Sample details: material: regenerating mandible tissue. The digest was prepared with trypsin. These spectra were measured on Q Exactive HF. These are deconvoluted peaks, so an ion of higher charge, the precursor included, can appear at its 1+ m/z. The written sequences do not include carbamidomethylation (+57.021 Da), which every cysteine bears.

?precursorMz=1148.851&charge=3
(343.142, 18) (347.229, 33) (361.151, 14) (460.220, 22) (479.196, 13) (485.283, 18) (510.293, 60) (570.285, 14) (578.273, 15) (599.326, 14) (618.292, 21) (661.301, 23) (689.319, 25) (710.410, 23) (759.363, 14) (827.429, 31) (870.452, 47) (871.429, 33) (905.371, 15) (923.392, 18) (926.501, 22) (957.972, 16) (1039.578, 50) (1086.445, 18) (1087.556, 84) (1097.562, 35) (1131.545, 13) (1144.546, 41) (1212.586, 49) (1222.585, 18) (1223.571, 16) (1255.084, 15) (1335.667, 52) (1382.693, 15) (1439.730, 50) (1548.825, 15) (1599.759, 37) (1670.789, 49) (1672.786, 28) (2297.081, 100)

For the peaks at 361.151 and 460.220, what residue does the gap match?
The residue mass of valine (V) is 99.068, which matches the gap of 99.069.

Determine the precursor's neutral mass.
It comes to 3443.531 Da, via (m/z − 1.00728) × 3.

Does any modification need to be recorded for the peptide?
Modifications to report: none.

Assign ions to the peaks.
347.23 is y3 +SLK, 510.29 is y4 +Y, 710.41 is y6 +SI, 870.45 is y7 +C, 1097.56 is y9 +NI, 1212.59 is y10 +D, 1382.69 is y12 +GL, 1439.73 is y13 +G, 1599.76 is y14 +C, 1670.79 is y15 +A, 1144.55 is y21^2, 361.15 is b3 +SSW, 460.22 is b4 +V, 923.39 is b8, 1086.45 is b9 +Y, 957.97 is y17-H2O^2, 343.14 is b3-H2O, 905.37 is b8-H2O, 618.29 is internal-PSGNYV

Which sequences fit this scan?
SSWVMTCAYAPSGNYVACGGLDNICSIYSLK [99%]

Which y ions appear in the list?
y3, y4, y6, y7, y9, y10, y12, y13, y14, y15 and y21.